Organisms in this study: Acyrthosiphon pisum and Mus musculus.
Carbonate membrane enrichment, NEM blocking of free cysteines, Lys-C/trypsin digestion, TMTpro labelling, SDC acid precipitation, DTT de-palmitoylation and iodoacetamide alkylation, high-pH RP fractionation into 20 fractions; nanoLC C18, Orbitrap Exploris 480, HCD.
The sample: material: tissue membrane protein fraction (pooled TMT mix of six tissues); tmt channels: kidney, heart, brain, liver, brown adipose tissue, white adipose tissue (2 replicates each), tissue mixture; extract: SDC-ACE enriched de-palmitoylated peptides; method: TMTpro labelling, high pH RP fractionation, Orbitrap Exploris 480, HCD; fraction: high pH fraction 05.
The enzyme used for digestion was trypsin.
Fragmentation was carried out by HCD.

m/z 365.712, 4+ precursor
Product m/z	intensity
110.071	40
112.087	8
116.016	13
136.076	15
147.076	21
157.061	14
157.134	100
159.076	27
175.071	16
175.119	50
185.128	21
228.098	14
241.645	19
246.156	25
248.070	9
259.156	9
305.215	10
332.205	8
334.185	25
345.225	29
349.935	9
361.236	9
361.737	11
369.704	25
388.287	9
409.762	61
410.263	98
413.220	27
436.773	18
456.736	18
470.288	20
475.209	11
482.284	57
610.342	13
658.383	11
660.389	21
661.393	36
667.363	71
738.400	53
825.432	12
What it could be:
1) RTGC[Carbamidomethyl]IGAK[TMTpro]HR	0.65
Explained peaks: 110.071 [immonium H], 112.087 [immonium R-NH3], 175.119 [y(1)+], 305.215 [tag ion], 436.773 [y(5)++], 475.209 [b(4)+]